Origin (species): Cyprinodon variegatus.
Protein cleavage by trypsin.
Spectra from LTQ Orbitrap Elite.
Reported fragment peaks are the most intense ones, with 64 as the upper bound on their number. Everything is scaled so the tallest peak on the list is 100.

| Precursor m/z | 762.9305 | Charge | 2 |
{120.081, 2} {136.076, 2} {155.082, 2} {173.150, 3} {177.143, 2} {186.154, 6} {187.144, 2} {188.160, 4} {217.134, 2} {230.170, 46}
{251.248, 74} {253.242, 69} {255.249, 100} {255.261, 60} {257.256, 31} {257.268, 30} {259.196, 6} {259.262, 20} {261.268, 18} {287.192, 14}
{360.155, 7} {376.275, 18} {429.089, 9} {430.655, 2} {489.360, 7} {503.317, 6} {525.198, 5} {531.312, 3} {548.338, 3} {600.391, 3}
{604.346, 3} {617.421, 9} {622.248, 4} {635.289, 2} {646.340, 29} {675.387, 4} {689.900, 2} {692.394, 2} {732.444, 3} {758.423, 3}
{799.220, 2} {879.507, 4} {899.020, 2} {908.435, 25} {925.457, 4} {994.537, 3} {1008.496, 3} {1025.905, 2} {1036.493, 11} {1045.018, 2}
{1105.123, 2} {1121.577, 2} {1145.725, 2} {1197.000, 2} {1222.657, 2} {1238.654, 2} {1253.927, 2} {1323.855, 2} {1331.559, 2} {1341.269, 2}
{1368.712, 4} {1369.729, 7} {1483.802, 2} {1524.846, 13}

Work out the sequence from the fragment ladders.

The precursor sits at m/z 762.9305 with charge 2+, so the neutral mass is 1523.846 Da.

The y ladder begins at 19.018 (water plus a proton) and is read from the C-terminus:
y1 376.275: +357.257 = K(+229.16)
y2 489.360: +113.085 = L/I
y3 617.421: +128.061 = Q
y4 732.444: +115.023 = D
y5 879.507: +147.063 = F
y6 994.537: +115.030 = D
y8 1238.654: +244.117 = possibly F + P, or L/I + M (order not shown)
Beyond the last y ion, up to the whole peptide (MH+): 286.20 = G with the terminal +229.16

The b ions, taken from the N-terminus, build up from a proton (1.007):
b1 287.192: +286.185 = G with the terminal +229.16
b3 531.312: +244.120 = possibly F + P, or L/I + M (order not shown)
b4 646.340: +115.028 = D
b6 908.435: +262.095 = possibly D + F, or M + M (order not shown)
b7 1036.493: +128.058 = Q
Last b -> MH+ - H2O (whole peptide): 470.35 = possibly K(+229.16) + L/I (order not shown)

Partial sequence: [+229.1629]-G<244.120>DFDQLK[+229.1629]. L is written for L/I.

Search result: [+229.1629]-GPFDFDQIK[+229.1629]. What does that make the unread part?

Gap 244.120 -> PF (244.121)
Total: 1523.839 Da calculated, 1523.846 Da from the precursor.

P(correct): 99%
Labelled peaks: 120.081 immonium F, 230.170 whole tag, 259.196 a1+, 287.192 b1+, 360.155 int(PFD), 376.275 y1+, 489.360 y2+, 503.317 a3+, 525.198 int(FDFD), 531.312 b3+, 600.391 y3-NH3+, 617.421 y3+, 622.248 int(PFDFD), 646.340 b4+, 732.444 y4+, 879.507 y5+, 908.435 b6+, 994.537 y6+, 1008.496 a7+, 1036.493 b7+, 1238.654 y8+, 1524.846 precursor+